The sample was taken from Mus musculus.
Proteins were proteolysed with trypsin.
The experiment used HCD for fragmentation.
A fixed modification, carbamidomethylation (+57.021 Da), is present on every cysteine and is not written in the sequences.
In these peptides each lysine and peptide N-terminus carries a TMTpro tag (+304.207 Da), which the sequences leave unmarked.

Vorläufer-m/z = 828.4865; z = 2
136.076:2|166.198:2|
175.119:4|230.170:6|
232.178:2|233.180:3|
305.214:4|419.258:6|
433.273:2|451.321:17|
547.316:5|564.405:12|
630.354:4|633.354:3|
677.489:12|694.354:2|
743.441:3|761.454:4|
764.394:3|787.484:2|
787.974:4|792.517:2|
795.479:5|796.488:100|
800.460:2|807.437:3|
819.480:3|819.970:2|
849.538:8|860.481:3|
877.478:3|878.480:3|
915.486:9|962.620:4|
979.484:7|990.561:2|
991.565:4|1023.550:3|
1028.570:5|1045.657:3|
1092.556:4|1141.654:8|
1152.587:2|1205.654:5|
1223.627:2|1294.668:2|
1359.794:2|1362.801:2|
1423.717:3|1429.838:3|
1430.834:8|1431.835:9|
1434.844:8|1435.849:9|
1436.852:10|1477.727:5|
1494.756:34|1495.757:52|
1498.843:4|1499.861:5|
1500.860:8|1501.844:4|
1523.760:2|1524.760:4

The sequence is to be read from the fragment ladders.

The 2+ precursor at m/z 828.4865 corresponds to a neutral mass of 1654.958 Da.

We read the y series from the C-terminus, starting from water plus a proton (19.018):
y1 451.321: +432.303 = K(+304.21)
y2 564.405: +113.084 = L/I
y3 677.489: +113.084 = L/I
y4 792.517: +115.028 = D
y5 849.538: +57.021 = G
y6 962.620: +113.082 = L/I
Remainder from the last y ion to MH+: 693.35 = an unassigned stretch

Here is the b series, read from the N-terminus and starting from a proton (1.007):
b1 419.258: +418.251 = N with the terminal +304.21
b2 547.316: +128.058 = Q
b3 694.354: +147.038 = M(+15.99)
b4 807.437: +113.083 = L/I
b6 979.484: +172.047 = perhaps D + G (order unknown)
b8 1205.654: +226.170 = a mass that would fit L/I + L/I
From the final b ion to the full peptide (MH+, water subtracted): 432.30 = K(+304.21)

Sequence matched: NQM[Oxidation]LGDLIK (theoretical mass 1654.957 Da). Telling L from I takes more than these masses.

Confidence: near certain, 99%
Assignments: 305.214 = tag ion | 419.258 = b1 | 451.321 = y1 | 547.316 = b2 | 564.405 = y2 | 630.354 = b3-CH4SO | 677.489 = y3 | 694.354 = b3 | 743.441 = b4-CH4SO | 792.517 = y4 | 796.488 = precursor-CH4SO++ | 800.460 = b5-CH4SO | 807.437 = b4 | 819.480 = precursor-H2O++ | 819.970 = precursor-NH3++ | 849.538 = y5 | 915.486 = b6-CH4SO | 962.620 = y6 | 979.484 = b6 | 1028.570 = b7-CH4SO | 1045.657 = y7-CH4SO | 1141.654 = b8-CH4SO | 1205.654 = b8